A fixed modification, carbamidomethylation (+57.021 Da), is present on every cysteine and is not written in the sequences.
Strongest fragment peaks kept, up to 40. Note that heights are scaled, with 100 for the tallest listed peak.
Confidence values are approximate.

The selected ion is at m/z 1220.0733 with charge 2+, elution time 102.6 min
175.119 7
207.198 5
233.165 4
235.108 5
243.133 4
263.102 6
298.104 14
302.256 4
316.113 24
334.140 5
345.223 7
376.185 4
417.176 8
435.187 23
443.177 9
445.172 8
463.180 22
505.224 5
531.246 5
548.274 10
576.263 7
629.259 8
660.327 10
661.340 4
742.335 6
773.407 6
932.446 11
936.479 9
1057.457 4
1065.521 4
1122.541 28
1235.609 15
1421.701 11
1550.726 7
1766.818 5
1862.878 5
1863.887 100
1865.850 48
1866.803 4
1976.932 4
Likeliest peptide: EADFIPSEEWLGEYLGEQ(+0.98)GLR
Probability correct: 0.95
Error: +1.7 ppm
Share of listed intensity explained: 77%
Cleavages seen: 14 of 20
Protein match: RxLR effector protein (Esi_0022_0100, D8LIG5)
Position in protein: 51-71
Species: Ectocarpus siliculosus
Neutral mass: 2438.132 Da
Residues whose order the peaks leave open: E1-D3, S7-E8, G16-Q18, G19-L20
Peak identities: 175.119 y1, 345.223 y3, 660.327 y6, 773.407 y7, 936.479 y8, 1065.521 y9, 1122.541 y10, 1235.609 y11, 1421.701 y12, 1550.726 y13, 1766.818 y15, 1863.887 y16, 932.446 y16++, 1976.932 y17, 316.113 b3, 463.180 b4, 576.263 b5, 298.104 b3-H2O, 445.172 b4-H2O, 742.335 b7-H2O, 435.187 a4, 235.108 int DF-CO, 263.102 int DF, 334.140 int ADF, 376.185 int DFI, 443.177 int PSEE, 629.259 int PSEEW

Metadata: Sample: Ectocarpus siliculosus. Enzyme used for proteolysis: trypsin. Mass spectrometer: Q Exactive HF-X. Fragmentation method: HCD.